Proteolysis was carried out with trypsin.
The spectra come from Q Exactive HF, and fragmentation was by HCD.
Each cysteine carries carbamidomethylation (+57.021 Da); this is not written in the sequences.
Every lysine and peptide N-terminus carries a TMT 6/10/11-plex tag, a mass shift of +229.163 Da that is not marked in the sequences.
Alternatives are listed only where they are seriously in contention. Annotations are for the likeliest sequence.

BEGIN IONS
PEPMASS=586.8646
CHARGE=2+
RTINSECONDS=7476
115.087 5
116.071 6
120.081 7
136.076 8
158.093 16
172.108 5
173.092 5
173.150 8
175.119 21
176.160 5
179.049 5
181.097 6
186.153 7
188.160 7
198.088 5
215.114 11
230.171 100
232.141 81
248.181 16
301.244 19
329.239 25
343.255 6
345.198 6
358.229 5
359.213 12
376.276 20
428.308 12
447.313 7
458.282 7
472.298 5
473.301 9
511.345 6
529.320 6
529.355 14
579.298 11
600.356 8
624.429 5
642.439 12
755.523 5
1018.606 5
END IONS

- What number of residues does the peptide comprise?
  The peptide has 9 residues.

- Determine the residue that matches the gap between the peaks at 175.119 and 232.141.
  The difference is 57.022, which corresponds to glycine (G), residue mass 57.021.

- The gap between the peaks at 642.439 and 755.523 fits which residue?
  Peak-to-peak difference 113.084; matches leucine or isoleucine (L/I), residue mass 113.084.

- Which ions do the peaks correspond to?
  y1 +R 175.12; y2 +G 232.14; b1 +V 329.24; b2 +V 428.31; b3 +T 529.36; b4 +L 642.44; b5 +I 755.52; y1-NH3 158.09; y2-NH3 215.11; b3-H2O 511.35; b4-H2O 624.43; a1 301.24; whole tag 230.17

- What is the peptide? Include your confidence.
  #1 VVTLIADGR (99%)

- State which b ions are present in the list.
  b1, b2, b3, b4 and b5.

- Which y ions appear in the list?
  y1 and y2.

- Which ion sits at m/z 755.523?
  Ion: b5. m/z: 755.523. Corresponds to the first 5 residues (VVTLI), charge 1+.